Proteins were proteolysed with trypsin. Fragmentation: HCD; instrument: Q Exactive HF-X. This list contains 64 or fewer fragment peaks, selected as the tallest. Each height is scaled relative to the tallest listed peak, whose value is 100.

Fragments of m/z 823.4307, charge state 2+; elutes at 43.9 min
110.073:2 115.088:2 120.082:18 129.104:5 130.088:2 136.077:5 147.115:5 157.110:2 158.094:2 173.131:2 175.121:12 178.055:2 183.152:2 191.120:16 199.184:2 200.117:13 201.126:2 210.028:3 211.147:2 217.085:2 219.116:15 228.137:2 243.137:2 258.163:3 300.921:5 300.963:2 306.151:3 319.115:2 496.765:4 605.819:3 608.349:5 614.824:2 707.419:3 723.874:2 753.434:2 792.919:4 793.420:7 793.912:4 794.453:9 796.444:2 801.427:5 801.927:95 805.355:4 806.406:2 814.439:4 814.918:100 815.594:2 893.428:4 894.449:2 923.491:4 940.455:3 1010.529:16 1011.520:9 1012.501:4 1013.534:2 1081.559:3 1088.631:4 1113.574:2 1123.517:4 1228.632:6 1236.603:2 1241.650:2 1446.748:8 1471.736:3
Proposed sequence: [+43.0058]-RPIITEASMAQTER
Posterior probability: 0.85
Close rivals: other (confidence 0.15)
Modifications: carbamylation on the N-terminus | Chemical formula: C67H116N22O24S | Theoretical neutral mass: 1644.8254 Da | Error: +13.1 ppm | Backbone bonds with an ion: 7 of 13 | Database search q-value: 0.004 | Protein match: Large ribosomal subunit protein uL23 (rplW, A0AB35G0T8) | Organism: Leuconostoc gelidum | Precursor neutral mass: 1644.847 Da | Order not shown by the fragments: P2-I3, T5-E6, A7-A10, T12-E13
Fragment matches:
110.073 2 n/a
115.088 2 n/a
120.082 18 n/a
129.104 5 n/a
130.088 2 n/a
136.077 5 n/a
147.115 5 n/a
157.110 2 y1-H2O
158.094 2 y1-NH3
173.131 2 n/a
175.121 12 y1
178.055 2 n/a
183.152 2 n/a
191.120 16 n/a
199.184 2 n/a
200.117 13 b1
201.126 2 n/a
210.028 3 n/a
211.147 2 n/a
217.085 2 n/a
219.116 15 n/a
228.137 2 n/a
243.137 2 n/a
258.163 3 n/a
300.921 5 n/a
300.963 2 n/a
306.151 3 n/a
319.115 2 n/a
496.765 4 n/a
605.819 3 n/a
608.349 5 n/a
614.824 2 n/a
707.419 3 n/a
723.874 2 y13^2
753.434 2 b6
792.919 4 n/a
793.420 7 n/a
793.912 4 n/a
794.453 9 n/a
796.444 2 n/a
801.427 5 n/a
801.927 95 n/a
805.355 4 y7-NH3
806.406 2 n/a
814.439 4 n/a
814.918 100 prec-NH3^2
815.594 2 n/a
893.428 4 y8
894.449 2 n/a
923.491 4 n/a
940.455 3 n/a
1010.529 16 n/a
1011.520 9 n/a
1012.501 4 n/a
1013.534 2 n/a
1081.559 3 n/a
1088.631 4 n/a
1113.574 2 b10
1123.517 4 y10
1228.632 6 n/a
1236.603 2 y11
1241.650 2 b11
1446.748 8 y13
1471.736 3 b13